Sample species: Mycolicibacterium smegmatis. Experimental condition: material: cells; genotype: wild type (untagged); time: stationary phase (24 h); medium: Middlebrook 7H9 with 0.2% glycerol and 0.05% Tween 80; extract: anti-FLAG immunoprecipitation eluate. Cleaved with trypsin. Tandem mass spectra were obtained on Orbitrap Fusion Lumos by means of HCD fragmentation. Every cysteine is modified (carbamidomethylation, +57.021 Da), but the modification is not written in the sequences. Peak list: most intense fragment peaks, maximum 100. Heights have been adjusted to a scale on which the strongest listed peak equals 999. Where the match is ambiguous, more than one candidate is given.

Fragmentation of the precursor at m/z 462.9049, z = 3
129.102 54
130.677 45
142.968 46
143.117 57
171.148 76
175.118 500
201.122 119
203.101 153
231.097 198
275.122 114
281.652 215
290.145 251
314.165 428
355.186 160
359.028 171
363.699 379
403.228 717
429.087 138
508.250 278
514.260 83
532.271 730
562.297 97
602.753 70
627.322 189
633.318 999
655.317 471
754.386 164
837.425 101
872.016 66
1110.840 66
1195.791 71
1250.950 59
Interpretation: AGLHEFVTELDR (confident)
PTMs: none | Mass error: -0.8 ppm | Matched intensity: 68% | Bond coverage: 7 of 11 | Source protein: Decaprenylphosphoryl-beta-D-ribose oxidase (dprE1, A0R607) | Species: Mycolicibacterium smegmatis | Observed mass: 1385.693 Da | Residues the ladder does not order: A1-E5
Fragment matches:
y5: 633.318
y4: 532.271
y3: 403.228
y1: 175.118
b6: 655.317
b5: 508.250
y2: 290.145
int(TE): 231.097
a6: 627.322
b7: 754.386
int(TE-CO): 203.101
int(VT): 201.122
b8-H2O: 837.425
y4-H2O: 514.260